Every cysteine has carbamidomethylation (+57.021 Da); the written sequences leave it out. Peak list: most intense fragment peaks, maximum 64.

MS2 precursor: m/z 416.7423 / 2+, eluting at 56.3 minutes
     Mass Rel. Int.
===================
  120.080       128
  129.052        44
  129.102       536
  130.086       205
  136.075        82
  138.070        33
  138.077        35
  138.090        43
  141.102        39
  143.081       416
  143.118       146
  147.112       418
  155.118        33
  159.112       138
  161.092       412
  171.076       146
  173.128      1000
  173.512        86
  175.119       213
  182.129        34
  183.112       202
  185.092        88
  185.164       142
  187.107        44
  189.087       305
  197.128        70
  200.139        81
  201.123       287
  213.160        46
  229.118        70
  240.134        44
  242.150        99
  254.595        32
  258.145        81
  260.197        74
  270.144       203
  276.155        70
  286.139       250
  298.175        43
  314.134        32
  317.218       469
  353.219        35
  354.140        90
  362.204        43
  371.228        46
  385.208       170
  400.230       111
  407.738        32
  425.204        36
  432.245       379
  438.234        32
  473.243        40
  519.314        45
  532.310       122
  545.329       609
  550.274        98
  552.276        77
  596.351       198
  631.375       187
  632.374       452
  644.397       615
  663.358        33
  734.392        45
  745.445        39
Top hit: STVIDGLK
Probability correct: 0.99
Calculated mass: 831.4702 Da
Precursor mass error: -0.2 ppm
Explained intensity: 47%
Bonds covered: 7 of 7
Observed mass: 831.470 Da
Termini: one end was not made by the enzyme
Stretches of unproven order: none
Explained peaks: 129.102 is y1-H2O+; 130.086 is y1-NH3+; 147.112 is y1+; 161.092 is a2+; 171.076 is b2-H2O+; 189.087 is b2+; 260.197 is y2+; 270.144 is b3-H2O+; 286.139 is internal-IDG; 317.218 is y3+; 385.208 is internal-VIDG; 407.738 is parent-H2O++; 432.245 is y4+; 545.329 is y5+; 644.397 is y6+; 745.445 is y7+

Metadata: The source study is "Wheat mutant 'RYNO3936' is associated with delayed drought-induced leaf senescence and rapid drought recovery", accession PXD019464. The sample was prepared from Triticum aestivum. Sample details: material: leaf. Digest: trypsin. Analysis was carried out on Orbitrap Fusion.